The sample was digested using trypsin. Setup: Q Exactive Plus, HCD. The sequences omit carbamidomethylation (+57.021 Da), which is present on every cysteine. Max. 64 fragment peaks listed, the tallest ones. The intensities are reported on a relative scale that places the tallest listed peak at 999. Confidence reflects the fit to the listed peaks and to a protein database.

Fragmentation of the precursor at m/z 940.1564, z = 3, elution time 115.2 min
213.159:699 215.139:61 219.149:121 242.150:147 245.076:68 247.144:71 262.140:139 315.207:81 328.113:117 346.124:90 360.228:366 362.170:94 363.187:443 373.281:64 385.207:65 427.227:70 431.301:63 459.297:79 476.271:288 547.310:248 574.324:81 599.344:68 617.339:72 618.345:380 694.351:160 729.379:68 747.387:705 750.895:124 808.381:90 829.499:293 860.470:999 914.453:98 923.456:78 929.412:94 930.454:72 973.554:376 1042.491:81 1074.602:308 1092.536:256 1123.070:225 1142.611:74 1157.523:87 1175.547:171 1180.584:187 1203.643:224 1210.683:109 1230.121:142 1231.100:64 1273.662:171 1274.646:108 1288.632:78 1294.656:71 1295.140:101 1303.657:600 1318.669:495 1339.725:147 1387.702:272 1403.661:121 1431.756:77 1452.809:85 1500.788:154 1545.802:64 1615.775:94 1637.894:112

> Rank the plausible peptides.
{"IVFVDVRPDTMNIDETLIEAAITDK": "99%"}

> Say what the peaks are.
213.16 b2, 215.14 internal-TL, 219.15 internal-VF-28, 245.08 internal-DE, 247.14 internal-VF, 262.14 y2, 328.11 internal-DET-18, 346.12 internal-DET, 360.23 b3, 362.17 internal-FVD, 363.19 y3, 385.21 internal-IEAA, 431.30 a4, 459.30 b4, 476.27 y4, 547.31 y5, 574.32 b5, 618.35 y6, 694.35 b12^2, 729.38 y7-18, 747.39 y7, 750.90 b13^2, 829.50 b7, 860.47 y8, 914.45 b16-18^2, 923.46 b16^2, 973.55 y9, 1074.60 y10, 1123.07 y20^2, 1142.61 b10, 1180.58 y21^2, 1203.64 y11, 1230.12 y22^2, 1273.66 b11, 1294.66 y23-18^2, 1295.14 y23-17^2, 1303.66 y23^2, 1318.67 y12, 1387.70 b12, 1431.76 y13, 1500.79 b13, 1545.80 y14

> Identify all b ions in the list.
b2, b3, b4, b5, b7, b10, b11, b12, b13 and b16.

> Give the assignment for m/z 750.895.
The identity of the m/z 750.895 peak is b13^2: the first 13 residues (IVFVDVRPDTMNI), charge 2+.